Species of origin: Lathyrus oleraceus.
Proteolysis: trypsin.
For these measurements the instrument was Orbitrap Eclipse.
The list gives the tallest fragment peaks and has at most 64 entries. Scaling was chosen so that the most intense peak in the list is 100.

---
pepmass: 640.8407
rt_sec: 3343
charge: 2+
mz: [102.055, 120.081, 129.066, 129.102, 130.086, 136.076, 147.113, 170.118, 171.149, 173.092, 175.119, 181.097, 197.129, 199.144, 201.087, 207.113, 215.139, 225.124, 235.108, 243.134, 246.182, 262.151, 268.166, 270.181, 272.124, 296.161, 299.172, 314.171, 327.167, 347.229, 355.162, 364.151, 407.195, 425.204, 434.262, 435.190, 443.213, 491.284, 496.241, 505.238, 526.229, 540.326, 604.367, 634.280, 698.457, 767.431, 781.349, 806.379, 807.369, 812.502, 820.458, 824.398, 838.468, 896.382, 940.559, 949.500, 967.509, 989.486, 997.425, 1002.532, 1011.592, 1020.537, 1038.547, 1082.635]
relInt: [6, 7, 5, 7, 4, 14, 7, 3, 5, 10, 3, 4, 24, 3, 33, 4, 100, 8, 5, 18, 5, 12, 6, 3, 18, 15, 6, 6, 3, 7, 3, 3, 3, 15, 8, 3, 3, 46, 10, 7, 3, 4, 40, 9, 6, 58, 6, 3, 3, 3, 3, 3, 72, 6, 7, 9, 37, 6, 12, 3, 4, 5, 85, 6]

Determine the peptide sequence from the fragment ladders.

The precursor has m/z 640.8407 and charge 2+, which gives a neutral mass of 1279.667 Da.

y ladder (C-terminus first), start = water + proton (19.018):
y1 147.113: +128.095 = K
y2 246.182: +99.069 = V
y3 347.229: +101.047 = T
y4 434.262: +87.033 = S
y5 491.284: +57.022 = G
y6 604.367: +113.083 = L/I
y7 767.431: +163.064 = Y
y8 838.468: +71.037 = A
y9 967.509: +129.041 = E
y10 1038.547: +71.038 = A
Gap from the last y ion to MH+: 242.13 = a gap that could be E + L/I, or K + N

Here is the b series, read from the N-terminus and starting from a proton (1.007):
b2 243.134: +242.127 = a gap that could be E + L/I, or K + N
b3 314.171: +71.037 = A
b4 443.213: +129.042 = E

That gives {242.127}AEAYLGSTVK; these steps do not settle the rest. Each L may be isoleucine.

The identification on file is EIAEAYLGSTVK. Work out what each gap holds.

EI accounts for the 242.127 gap (calc. 242.127).
Peptide mass: 1279.666 Da (calculated).

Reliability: near certain, 99%
Ions assigned: 215.14: a2 | 1038.55: y10 | 838.47: y8 | 767.43: y7 | 491.28: y5 | 604.37: y6 | 967.51: y9 | 201.09: AE internal | 272.12: AEA internal | 243.13: b2 | 296.16: b3-H2O | 425.20: b4-H2O | 136.08: immonium Y | 496.24: b5-H2O | 173.09: AE-CO internal | 949.50: y9-H2O | 434.26: y4 | 225.12: b2-H2O | 347.23: y3 | 147.11: y1 | 129.10: y1-H2O | 102.06: a1 | 314.17: b3 | 235.11: AY internal | 1020.54: y10-H2O | 246.18: y2 | 207.11: AY-CO internal | 130.09: y1-NH3 | 443.21: b4 | 435.19: AEAY internal | 364.15: EAY internal | 820.46: y8-H2O